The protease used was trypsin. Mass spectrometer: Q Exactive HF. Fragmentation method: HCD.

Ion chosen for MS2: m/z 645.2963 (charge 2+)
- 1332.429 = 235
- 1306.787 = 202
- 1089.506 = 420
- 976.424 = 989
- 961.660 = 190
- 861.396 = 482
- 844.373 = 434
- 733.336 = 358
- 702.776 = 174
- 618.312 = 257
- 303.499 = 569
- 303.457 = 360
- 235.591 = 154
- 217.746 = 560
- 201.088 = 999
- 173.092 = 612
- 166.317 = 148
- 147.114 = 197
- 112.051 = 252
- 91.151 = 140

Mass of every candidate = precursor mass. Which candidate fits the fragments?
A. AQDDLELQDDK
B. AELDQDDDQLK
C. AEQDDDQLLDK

B: AELDQDDDQLK.

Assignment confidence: confident, 99%
Fragment assignments:
201.088 b2
976.424 y8
173.092 a2
861.396 y7
844.373 y7-NH3
1089.506 y9
733.336 y6
618.312 y5
147.114 y1